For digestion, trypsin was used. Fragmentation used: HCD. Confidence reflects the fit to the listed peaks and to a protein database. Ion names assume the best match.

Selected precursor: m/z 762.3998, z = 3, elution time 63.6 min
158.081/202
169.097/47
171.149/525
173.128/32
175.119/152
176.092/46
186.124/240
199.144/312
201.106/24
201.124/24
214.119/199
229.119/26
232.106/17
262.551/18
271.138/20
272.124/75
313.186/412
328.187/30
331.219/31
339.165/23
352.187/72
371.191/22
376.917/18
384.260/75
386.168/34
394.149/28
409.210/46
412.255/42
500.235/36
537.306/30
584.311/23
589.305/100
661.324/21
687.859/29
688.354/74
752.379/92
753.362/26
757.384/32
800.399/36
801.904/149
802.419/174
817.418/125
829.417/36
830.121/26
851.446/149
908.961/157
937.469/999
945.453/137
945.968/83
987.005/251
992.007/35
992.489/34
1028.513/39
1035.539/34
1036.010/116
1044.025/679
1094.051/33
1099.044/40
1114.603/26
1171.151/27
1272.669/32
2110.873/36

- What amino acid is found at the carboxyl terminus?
  Arginine [R].

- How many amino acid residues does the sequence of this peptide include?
  Residues: 20.

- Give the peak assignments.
    175.119 y(1)
  331.219 y(2)
  589.305 y(4)
  817.418 y(6)
  409.210 y(6)++
  687.859 y(11)++
  752.379 y(12)++
  801.904 y(13)++
  851.446 y(14)++
  908.961 y(15)++
  937.469 y(16)++
  987.005 y(17)++
  1044.025 y(18)++
  199.144 b(2)
  313.186 b(3)
  412.255 b(4)
  584.311 b(6)
  800.399 y(6)-NH3
  1028.513 y(8)-NH3
  171.149 a(2)
  384.260 a(4)
  186.124 internal VN-CO
  201.124 internal VE-CO
  214.119 internal VN
  229.119 internal VE
  271.138 internal NVG
  272.124 internal VGD
  328.187 internal VVE
  371.191 internal VGDV
  386.168 internal NVGD

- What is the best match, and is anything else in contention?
  VVNVGDVVEVMVLDIDEERR (99%)

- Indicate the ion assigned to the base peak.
  m/z 937.469 is assigned as y(16)++, that is, the last 16 residues (GDVVEVMVLDIDEERR), charge 2+.